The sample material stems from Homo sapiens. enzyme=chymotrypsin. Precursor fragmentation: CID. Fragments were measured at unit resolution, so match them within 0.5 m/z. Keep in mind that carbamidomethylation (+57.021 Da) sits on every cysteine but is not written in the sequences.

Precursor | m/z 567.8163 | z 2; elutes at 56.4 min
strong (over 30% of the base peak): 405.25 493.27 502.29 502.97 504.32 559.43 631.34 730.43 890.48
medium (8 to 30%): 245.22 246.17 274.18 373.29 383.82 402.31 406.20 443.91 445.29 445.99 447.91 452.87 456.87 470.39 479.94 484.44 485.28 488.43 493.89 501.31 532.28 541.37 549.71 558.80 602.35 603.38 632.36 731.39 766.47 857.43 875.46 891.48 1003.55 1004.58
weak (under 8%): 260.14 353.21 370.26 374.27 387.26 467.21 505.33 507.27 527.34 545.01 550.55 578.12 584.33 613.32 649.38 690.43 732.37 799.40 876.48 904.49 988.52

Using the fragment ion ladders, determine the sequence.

The precursor, m/z 567.8163 with charge state 2+, has neutral mass 1133.618 Da.

y-ion series, C-terminus onward, starting at 19.018 (water plus a proton):
y(n) 405.25: +386.23 = a gap that this step does not resolve
y(n) 504.32: +99.07 = V
y(n) 603.38: +99.06 = V
y(n) 690.43: +87.05 = S
The whole peptide (MH+) lies 444.20 above the last y ion, matching a gap that this step does not resolve

Reading from the N-terminal end, the b series starts at a proton (1.007):
b(n) 374.27: +373.26 = a gap that this step does not resolve
b(n) 445.29: +71.02 = A
b(n) 532.28: +86.99 = S
b(n) 631.34: +99.06 = V
b(n) 730.43: +99.09 = V
b(n) 890.48: +160.05 = C(+57.02)
b(n) 1003.55: +113.07 = L/I
Mass difference, last b ion to MH+ minus H2O: 113.06 = L/I

Result: <gap 373.26>ASVVCLL, incomplete where a mass is shown. Read L as L or I.

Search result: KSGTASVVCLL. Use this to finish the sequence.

The gap of 373.26 is KSGT, calculated 373.196.
Peptide mass: 1133.611 Da (calculated).

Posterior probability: 99%
Peak annotations: 405.25 is y3; 504.32 is y4; 603.38 is y5; 690.43 is y6; 374.27 is b4; 445.29 is b5; 532.28 is b6; 631.34 is b7; 730.43 is b8; 890.48 is b9; 1003.55 is b10; 502.29 is b10^2+; 387.26 is y3-H2O; 988.52 is y10-H2O; 613.32 is b7-H2O; 245.22 is y2 or a3; 558.80 is p-H2O^2+; 406.20 is y3 isotope; 505.33 is y4 isotope; 632.36 is b7 isotope; 731.39 is b8 isotope; 891.48 is b9 isotope; 1004.58 is b10 isotope